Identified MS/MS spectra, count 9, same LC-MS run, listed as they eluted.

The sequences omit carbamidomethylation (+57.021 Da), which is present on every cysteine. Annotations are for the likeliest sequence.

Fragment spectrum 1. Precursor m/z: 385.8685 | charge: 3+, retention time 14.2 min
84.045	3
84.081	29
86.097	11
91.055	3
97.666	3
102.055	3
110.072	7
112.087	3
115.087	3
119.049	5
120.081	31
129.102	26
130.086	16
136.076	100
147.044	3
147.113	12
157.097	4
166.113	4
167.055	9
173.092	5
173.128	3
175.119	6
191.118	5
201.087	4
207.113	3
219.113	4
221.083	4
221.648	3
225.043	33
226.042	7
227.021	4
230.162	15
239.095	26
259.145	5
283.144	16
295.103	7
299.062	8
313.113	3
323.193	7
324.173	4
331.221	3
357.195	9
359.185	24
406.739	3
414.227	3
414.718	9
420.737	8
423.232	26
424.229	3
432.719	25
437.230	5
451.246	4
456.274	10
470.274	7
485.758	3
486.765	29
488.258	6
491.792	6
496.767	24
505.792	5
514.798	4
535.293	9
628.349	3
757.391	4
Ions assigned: 147.113 (y1 +K), 230.162 (y3(2+) +RR), 323.193 (y5(2+) +AD), 423.232 (y7(2+) +AE), 496.767 (y8(2+) +F), 129.102 (y1-H2O), 130.086 (y1-NH3), 221.648 (y3-NH3(2+)), 628.349 (y5-NH3), 757.391 (y6-NH3), 414.227 (y7-H2O(2+)), 414.718 (y7-NH3(2+)), 488.258 (y8-NH3(2+)), 283.144 (a2), 173.092 (int(AE-CO)), 191.118 (int(FA-CO)), 201.087 (int(AE)), 219.113 (int(FA)), 84.045 (imm(E-H2O)), 84.081 (imm(K-NH3)), 102.055 (imm(E)), 112.087 (imm(R-NH3)), 120.081 (imm(F)), 136.076 (imm(Y))
Proposed sequence: YFAEADRRK (98%)

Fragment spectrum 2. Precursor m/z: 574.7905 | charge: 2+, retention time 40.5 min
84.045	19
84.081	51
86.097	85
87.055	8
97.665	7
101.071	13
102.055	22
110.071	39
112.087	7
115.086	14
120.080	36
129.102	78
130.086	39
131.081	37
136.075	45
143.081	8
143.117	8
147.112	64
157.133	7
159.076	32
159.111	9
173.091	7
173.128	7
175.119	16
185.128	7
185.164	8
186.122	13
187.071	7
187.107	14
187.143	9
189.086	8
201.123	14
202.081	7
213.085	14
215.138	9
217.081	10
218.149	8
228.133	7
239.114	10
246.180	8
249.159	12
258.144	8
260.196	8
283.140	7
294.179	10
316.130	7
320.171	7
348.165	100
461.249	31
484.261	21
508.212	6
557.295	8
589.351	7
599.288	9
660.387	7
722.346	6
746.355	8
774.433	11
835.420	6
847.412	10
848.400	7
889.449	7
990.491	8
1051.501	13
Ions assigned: 147.112 (y1 +K), 246.180 (y2 +V), 589.351 (y5 +TEL), 660.387 (y6 +A), 774.433 (y7 +N), 889.449 (y8 +D), 990.491 (y9 +T), 159.076 (b2 +SA), 129.102 (y1-H2O), 130.086 (y1-NH3), 131.081 (a2), 84.045 (imm(E-H2O)), 84.081 (imm(K-NH3)), 86.097 (imm(L/I)), 87.055 (imm(N)), 102.055 (imm(E))
Proposed sequence: SATDNATELVK (99%)

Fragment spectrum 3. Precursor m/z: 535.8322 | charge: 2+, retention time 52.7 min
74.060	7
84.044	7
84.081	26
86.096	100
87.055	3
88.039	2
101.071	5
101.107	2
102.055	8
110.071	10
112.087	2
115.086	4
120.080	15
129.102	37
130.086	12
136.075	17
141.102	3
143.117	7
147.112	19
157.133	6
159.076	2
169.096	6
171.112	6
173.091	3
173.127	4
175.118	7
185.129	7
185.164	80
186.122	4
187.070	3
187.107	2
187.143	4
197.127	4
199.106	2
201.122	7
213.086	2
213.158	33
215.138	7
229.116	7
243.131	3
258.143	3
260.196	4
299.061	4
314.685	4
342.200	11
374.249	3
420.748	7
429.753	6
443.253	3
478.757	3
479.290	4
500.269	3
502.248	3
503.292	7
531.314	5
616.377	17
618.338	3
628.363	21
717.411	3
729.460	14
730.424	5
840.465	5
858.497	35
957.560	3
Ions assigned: 147.112 (y1 +K), 374.249 (y3 +RA), 503.292 (y4 +E), 616.377 (y5 +I), 729.460 (y6 +I), 858.497 (y7 +E), 429.753 (y7(2+)), 957.560 (y8 +V), 479.290 (y8(2+)), 213.158 (b2 +LV), 342.200 (b3 +E), 129.102 (y1-H2O), 130.086 (y1-NH3), 201.122 (y2-NH3), 420.748 (y7-H2O(2+)), 185.164 (a2), 215.138 (int(EI-CO)), 229.116 (int(VE)), 243.131 (int(EI)), 84.044 (imm(E-H2O)), 84.081 (imm(K-NH3)), 86.096 (imm(L/I)), 101.107 (imm(K)), 102.055 (imm(E)), 112.087 (imm(R-NH3))
Proposed sequence: LVEIIERAK (99%)

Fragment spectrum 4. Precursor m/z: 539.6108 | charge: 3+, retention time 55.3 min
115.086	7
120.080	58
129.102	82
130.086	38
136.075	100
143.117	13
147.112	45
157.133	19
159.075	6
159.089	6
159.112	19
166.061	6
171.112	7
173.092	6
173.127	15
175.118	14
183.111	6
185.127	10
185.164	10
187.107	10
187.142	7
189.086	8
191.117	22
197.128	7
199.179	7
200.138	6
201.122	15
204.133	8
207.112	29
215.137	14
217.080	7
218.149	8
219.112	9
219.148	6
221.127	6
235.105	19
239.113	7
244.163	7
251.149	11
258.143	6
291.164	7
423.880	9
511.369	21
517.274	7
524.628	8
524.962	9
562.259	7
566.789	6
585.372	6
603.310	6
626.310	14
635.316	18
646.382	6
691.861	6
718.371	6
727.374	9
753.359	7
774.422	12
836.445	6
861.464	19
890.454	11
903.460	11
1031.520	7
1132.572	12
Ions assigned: 147.112 (y1 +K), 774.422 (y6), 903.460 (y7 +E), 1031.520 (y8 +Q), 1132.572 (y9 +T), 566.789 (y9(2+)), 635.316 (y10(2+) +H), 423.880 (y10(3+)), 691.861 (y11(2+) +I), 727.374 (y12(2+) +A), 235.105 (b2 +YA), 129.102 (y1-H2O), 130.086 (y1-NH3), 626.310 (y10-H2O(2+)), 718.371 (y12-H2O(2+)), 207.112 (a2), 136.075 (imm(Y)), 159.089 (imm(W))
Proposed sequence: YAIHTQEGWRLDK (99%)

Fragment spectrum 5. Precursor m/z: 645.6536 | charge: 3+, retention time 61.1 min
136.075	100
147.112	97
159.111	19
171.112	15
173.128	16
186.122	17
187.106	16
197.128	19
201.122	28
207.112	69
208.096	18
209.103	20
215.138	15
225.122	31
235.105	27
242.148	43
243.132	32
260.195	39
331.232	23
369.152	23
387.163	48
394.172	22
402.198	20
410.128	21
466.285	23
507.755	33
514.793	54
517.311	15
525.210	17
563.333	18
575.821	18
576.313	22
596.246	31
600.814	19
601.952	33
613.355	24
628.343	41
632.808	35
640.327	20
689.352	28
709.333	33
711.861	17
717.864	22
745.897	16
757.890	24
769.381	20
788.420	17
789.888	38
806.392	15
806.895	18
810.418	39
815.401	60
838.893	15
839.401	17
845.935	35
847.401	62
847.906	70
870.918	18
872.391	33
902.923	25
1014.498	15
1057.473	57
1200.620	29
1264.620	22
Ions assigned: 147.112 (y1 +K), 260.195 (y2 +I), 563.333 (y4 +RM(ox)), 1264.620 (y10), 632.808 (y10(2+)), 689.352 (y11(2+) +L), 717.864 (y12(2+) +G), 789.888 (y14(2+) +GS), 847.401 (y15(2+) +D), 242.148 (b2 +IQ), 1200.620 (y10-CH4SO), 600.814 (y10-CH4SO(2+)), 757.890 (y14-CH4SO(2+)), 815.401 (y15-CH4SO(2+)), 838.893 (y15-NH3(2+)), 902.923 (y16-NH3(2+)), 225.122 (b2-NH3), 839.401 (y15-NH3(2+) M+1), 847.906 (y15(2+) M+1)
Proposed sequence: IQDGSGLSQEEIDRM(ox)IK (99%)
Another precursor seems to contribute: AYGGAYLAMCSK, charge 2, m/z 646.29; its peaks: 235.105 (b2), 394.172 (y3), 525.210 (y4), 596.246 (y5), 709.333 (y6), 872.391 (y7), 1057.473 (y10)

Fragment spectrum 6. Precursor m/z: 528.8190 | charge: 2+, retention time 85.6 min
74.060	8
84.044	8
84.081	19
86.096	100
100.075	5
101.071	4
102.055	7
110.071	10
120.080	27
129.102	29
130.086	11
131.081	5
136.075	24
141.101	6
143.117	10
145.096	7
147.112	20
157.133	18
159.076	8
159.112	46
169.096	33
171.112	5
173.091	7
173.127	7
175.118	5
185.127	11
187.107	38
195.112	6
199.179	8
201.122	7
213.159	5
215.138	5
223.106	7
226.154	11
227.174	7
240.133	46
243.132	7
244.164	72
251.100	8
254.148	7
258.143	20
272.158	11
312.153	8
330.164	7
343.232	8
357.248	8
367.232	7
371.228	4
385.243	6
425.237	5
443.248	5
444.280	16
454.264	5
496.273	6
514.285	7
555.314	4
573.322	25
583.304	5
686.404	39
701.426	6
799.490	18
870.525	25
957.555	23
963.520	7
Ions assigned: 147.112 (y1 +K), 244.164 (y2 +P), 357.248 (y3 +L), 444.280 (y4 +S), 573.322 (y5 +E), 686.404 (y6 +L), 799.490 (y7 +L), 870.525 (y8 +A), 957.555 (y9 +S), 187.107 (b2 +VS), 258.143 (b3 +A), 371.228 (b4 +L), 129.102 (y1-H2O), 130.086 (y1-NH3), 226.154 (y2-H2O), 555.314 (y5-H2O), 169.096 (b2-H2O), 240.133 (b3-H2O), 159.112 (a2), 343.232 (a4), 131.081 (int(SA-CO)), 157.133 (int(AL-CO)), 159.076 (int(SA)), 173.127 (int(SL-CO)), 185.127 (int(AL)), 199.179 (int(LL-CO)), 201.122 (int(SL)), 215.138 (int(LE-CO)), 227.174 (int(LL)), 243.132 (int(LE)), 254.148 (int(SAL-H2O)), 272.158 (int(SAL)), 312.153 (int(LES-H2O)), 330.164 (int(LES)), 385.243 (int(SALL)), 443.248 (int(LLES)), 84.044 (imm(E-H2O)), 84.081 (imm(K-NH3)), 86.096 (imm(L/I)), 102.055 (imm(E))
Proposed sequence: VSALLESLPK (99%)

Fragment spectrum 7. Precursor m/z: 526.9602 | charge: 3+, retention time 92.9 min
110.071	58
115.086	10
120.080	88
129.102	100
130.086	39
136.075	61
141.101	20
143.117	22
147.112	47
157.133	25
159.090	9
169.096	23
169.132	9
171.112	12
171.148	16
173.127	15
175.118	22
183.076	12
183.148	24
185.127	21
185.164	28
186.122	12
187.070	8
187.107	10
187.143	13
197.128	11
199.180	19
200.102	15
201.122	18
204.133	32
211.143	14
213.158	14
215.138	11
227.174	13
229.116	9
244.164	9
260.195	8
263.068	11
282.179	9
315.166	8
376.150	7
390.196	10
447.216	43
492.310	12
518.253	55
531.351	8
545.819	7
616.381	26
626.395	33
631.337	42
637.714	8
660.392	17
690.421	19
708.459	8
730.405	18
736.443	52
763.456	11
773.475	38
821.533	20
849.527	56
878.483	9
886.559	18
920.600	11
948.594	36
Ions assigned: 175.118 (y1 +R), 626.395 (y6), 763.456 (y7 +H), 878.483 (y8 +D), 545.819 (y10(2+) +LV), 263.068 (b2 +M(ox)D), 376.150 (b3 +I), 110.071 (imm(H))
Proposed sequence: M(ox)DILLVDHPLVAAR (90%)
Another precursor seems to contribute: AQPRVLAIVLAGGEGK, charge 3, m/z 526.98; its peaks: 147.112 (y1), 200.102 (b2), 204.133 (y2), 390.196 (y4), 447.216 (y5), 518.253 (y6), 631.337 (y7), 730.405 (y8), 736.443 (b7), 849.527 (b8), 948.594 (b9)

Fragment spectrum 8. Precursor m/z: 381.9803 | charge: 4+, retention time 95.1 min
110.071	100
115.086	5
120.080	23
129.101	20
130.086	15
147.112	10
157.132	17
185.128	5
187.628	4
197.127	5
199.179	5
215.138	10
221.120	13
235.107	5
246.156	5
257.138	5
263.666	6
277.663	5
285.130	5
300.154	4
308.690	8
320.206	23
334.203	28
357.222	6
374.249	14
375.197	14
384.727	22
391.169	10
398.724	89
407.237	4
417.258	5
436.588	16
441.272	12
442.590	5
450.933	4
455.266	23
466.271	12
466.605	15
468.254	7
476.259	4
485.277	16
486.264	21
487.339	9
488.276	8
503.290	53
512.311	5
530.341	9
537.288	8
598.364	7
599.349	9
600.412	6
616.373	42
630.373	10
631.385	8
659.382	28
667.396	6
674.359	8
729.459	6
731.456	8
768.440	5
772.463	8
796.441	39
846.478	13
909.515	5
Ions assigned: 147.112 (y1 +K), 374.249 (y3 +RA), 187.628 (y3(2+)), 503.290 (y4 +E), 616.373 (y5 +L), 308.690 (y5(2+)), 729.459 (y6 +I), 285.130 (b2 +HF), 221.120 (b3(2+) +R), 277.663 (b4(2+) +L), 667.396 (b5 +L), 334.203 (b5(2+)), 796.441 (b6 +E), 398.724 (b6(2+)), 455.266 (b7(2+) +I), 436.588 (b10(3+) +LER), 129.101 (y1-H2O), 130.086 (y1-NH3), 357.222 (y3-NH3), 485.277 (y4-H2O), 486.264 (y4-NH3), 598.364 (y5-H2O), 599.349 (y5-NH3), 537.288 (b4-NH3), 257.138 (a2), 417.258 (int(FRL)), 530.341 (int(FRLL)), 110.071 (imm(H)), 120.080 (imm(F))
Proposed sequence: HFRLLEILERAK (99%)

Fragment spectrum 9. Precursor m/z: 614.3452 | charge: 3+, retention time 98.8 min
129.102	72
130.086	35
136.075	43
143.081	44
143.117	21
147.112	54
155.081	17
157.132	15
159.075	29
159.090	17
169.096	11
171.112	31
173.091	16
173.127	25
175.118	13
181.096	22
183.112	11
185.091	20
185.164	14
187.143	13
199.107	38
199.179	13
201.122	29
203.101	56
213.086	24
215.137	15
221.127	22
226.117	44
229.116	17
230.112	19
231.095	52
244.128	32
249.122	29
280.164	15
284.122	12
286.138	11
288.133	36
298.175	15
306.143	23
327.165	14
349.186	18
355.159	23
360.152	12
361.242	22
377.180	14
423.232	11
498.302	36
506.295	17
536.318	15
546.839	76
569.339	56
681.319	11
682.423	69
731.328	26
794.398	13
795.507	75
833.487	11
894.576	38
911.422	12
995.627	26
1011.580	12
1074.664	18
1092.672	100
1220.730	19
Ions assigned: 147.112 (y1 +K), 361.242 (y3 +TI), 498.302 (y4 +H), 569.339 (y5 +A), 682.423 (y6 +L), 795.507 (y7 +I), 894.576 (y8 +V), 995.627 (y9 +T), 1092.672 (y10 +P), 546.839 (y10(2+)), 1220.730 (y12 +GA), 143.081 (b2 +AA), 244.128 (b3 +T), 129.102 (y1-H2O), 130.086 (y1-NH3), 1074.664 (y10-H2O), 226.117 (b3-H2O), 355.159 (b4-H2O), 731.328 (b8-H2O), 155.081 (int(AT-H2O)), 159.075 (int(TG)), 169.096 (int(AP)), 171.112 (int(PT-CO)), 173.091 (int(AT)), 173.127 (int(TV-CO)), 181.096 (int(PT-H2O)), 183.112 (int(TV-H2O)), 187.143 (int(TI-CO)), 199.107 (int(PT)), 201.122 (int(TV)), 203.101 (int(TE-CO)), 213.086 (int(TE-H2O)), 215.137 (int(TI)), 221.127 (int(FT-CO)), 230.112 (int(TGA)), 231.095 (int(TE)), 249.122 (int(FT)), 280.164 (int(PTV-H2O)), 288.133 (int(FTG-H2O)), 298.175 (int(PTV)), 306.143 (int(FTG)), 327.165 (int(TGAP)), 377.180 (int(FTGA)), 423.232 (int(LAHT))
Proposed sequence: AATEFTGAPTVILAHTIK (99%)

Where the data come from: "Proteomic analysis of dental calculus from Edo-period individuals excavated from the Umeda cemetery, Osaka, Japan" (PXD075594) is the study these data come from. Conditions of this sample: organism: Homo sapiens; material: dental calculus (archaeological). Protein digestion was performed with trypsin. Spectra were acquired by HCD fragmentation; the instrument was Q Exactive Plus.